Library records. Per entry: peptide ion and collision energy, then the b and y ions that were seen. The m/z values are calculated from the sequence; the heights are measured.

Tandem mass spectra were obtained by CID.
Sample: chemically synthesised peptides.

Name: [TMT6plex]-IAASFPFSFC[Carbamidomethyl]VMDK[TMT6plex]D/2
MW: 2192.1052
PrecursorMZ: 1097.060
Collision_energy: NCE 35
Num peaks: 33
343.25 253 b(1)
414.29 200 b(2)
485.33 226 b(3)
491.30 320 y(2)
572.36 333 b(4)
606.33 67 y(3)
615.79 40 y(8)²⁺
689.32 80 y(9)²⁺
719.43 333 b(5)
737.37 160 y(4)
811.38 200 y(11)²⁺
816.48 133 b(6)
836.44 107 y(5)
854.90 107 y(12)²⁺
890.42 93 y(13)²⁺
925.94 107 y(14)²⁺
963.55 413 b(7)
996.47 386 y(6)
1030.54 586 b(14)²⁺
1050.58 400 b(8)
1143.54 213 y(7)
1197.65 40 b(9)
1230.57 253 y(8)
1357.68 80 b(10)
1377.64 93 y(9)
1456.75 120 b(11)
1474.69 999 y(10)
1587.79 53 b(12)
1621.76 93 y(11)
1702.82 226 b(13)
1708.79 213 y(12)
1779.83 93 y(13)
1850.87 186 y(14)

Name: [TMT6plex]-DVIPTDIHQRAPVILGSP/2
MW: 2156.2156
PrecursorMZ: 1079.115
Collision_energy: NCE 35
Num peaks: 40
345.20 428 b(1)
444.27 345 b(2)
455.28 24 y(9)²⁺
486.29 12 y(5)
557.35 606 b(3)
587.84 95 y(11)²⁺
624.84 24 b(9)²⁺
644.38 24 y(12)²⁺
654.40 36 b(4)
682.41 59 y(7)
701.89 24 y(13)²⁺
702.89 83 b(10)²⁺
738.41 95 b(11)²⁺
753.45 12 y(8)
755.45 36 b(5)
786.94 143 b(12)²⁺
800.94 107 y(15)²⁺
836.47 488 b(13)²⁺
857.49 71 y(16)²⁺
870.48 666 b(6)
893.01 714 b(14)²⁺
907.02 155 y(17)²⁺
909.55 155 y(9)
949.56 963 b(15)²⁺
978.07 797 b(16)²⁺
983.56 166 b(7)
1021.58 999 b(17)²⁺
1037.61 119 y(10)
1120.62 71 b(8)
1174.67 190 y(11)
1248.68 59 b(9)
1287.75 535 y(12)
1402.78 48 y(13)
1404.78 83 b(10)
1475.82 83 b(11)
1503.83 48 y(14)
1600.88 666 y(15)
1671.94 12 b(13)
1713.96 83 y(16)
1813.03 95 y(17)

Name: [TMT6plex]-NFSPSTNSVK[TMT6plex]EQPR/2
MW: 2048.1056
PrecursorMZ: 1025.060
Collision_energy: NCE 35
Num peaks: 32
344.21 230 b(1)
400.23 179 y(3)
491.28 359 b(2)
529.27 51 y(4)
536.82 26 y(7)²⁺
578.31 538 b(3)
644.36 51 y(9)²⁺
736.41 256 y(11)²⁺
760.93 77 b(10)²⁺
762.40 77 b(5)
779.92 179 y(12)²⁺
825.45 205 b(11)²⁺
853.46 179 y(13)²⁺
863.45 102 b(6)
886.53 205 y(5)
889.48 435 b(12)²⁺
938.00 282 b(13)²⁺
977.49 256 b(7)
985.60 179 y(6)
1064.52 77 b(8)
1072.63 435 y(7)
1163.59 102 b(9)
1186.67 179 y(8)
1287.72 128 y(9)
1374.75 77 y(10)
1471.81 999 y(11)
1520.85 77 b(10)
1558.84 410 y(12)
1649.89 230 b(11)
1705.91 205 y(13)
1777.95 77 b(12)
1875.00 77 b(13)

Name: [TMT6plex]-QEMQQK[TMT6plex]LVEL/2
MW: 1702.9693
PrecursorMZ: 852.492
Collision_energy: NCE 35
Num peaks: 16
358.23 50 b(1)
487.27 100 b(2)
616.35 400 b(6)²⁺
618.31 50 b(3)
672.89 480 b(7)²⁺
673.88 280 y(9)²⁺
722.42 879 b(8)²⁺
746.37 70 b(4)
786.94 999 b(9)²⁺
830.55 60 y(5)
874.43 60 b(5)
958.61 40 y(6)
1086.67 60 y(7)
1217.71 80 y(8)
1231.69 10 b(6)
1346.76 60 y(9)

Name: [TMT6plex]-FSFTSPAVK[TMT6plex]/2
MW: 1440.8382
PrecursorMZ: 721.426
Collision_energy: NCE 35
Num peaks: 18
322.22 48 y(4)²⁺
376.28 344 y(1)
377.24 276 b(1)
464.27 207 b(2)
475.34 145 y(2)
533.31 21 y(8)²⁺
546.38 55 y(3)
611.34 200 b(3)
643.43 689 y(4)
712.39 999 b(4)
730.47 207 y(5)
799.42 344 b(5)
831.51 262 y(6)
896.47 7 b(6)
967.51 158 b(7)
978.58 207 y(7)
1065.61 393 y(8)
1066.58 441 b(8)

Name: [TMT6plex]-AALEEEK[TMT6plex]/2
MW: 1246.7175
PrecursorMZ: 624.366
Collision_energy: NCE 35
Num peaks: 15
301.21 533 b(1)
372.24 706 b(2)
376.28 999 y(1)
382.21 13 y(4)²⁺
438.75 93 y(5)²⁺
474.27 93 y(6)²⁺
485.33 573 b(3)
505.32 746 y(2)
614.37 972 b(4)
634.36 546 y(3)
743.41 506 b(5)
763.40 733 y(4)
872.46 613 b(6)
876.49 639 y(5)
947.52 679 y(6)

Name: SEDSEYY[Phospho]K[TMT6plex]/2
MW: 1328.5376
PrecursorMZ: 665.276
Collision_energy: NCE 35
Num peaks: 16
217.08 100 b(2)
332.11 240 b(3)
376.28 639 y(1)
419.14 150 b(4)
456.21 70 y(4)²⁺
499.73 100 y(5)²⁺
548.18 559 b(5)
557.24 679 y(6)²⁺
619.31 969 y(2)
621.76 310 y(7)²⁺
711.25 140 b(6)
782.37 999 y(3)
911.41 70 y(4)
954.28 70 b(7)
998.44 70 y(5)
1113.47 30 y(6)

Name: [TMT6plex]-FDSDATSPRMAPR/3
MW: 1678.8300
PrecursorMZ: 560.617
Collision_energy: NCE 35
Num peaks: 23
175.12 40 y(1)
272.17 210 y(2)
343.21 20 y(3)
364.21 40 y(6)²⁺
377.24 30 b(1)
407.72 30 y(7)²⁺
458.25 40 y(8)²⁺
474.25 50 y(4)
492.27 150 b(2)
493.76 999 y(9)²⁺
551.28 120 y(10)²⁺
579.30 30 b(3)
594.79 250 y(11)²⁺
603.80 50 b(9)²⁺
630.35 20 y(5)
652.31 50 y(12)²⁺
669.32 30 b(10)²⁺
694.32 919 b(4)
704.84 569 b(11)²⁺
753.37 100 b(12)²⁺
765.36 70 b(5)
866.41 30 b(6)
953.44 20 b(7)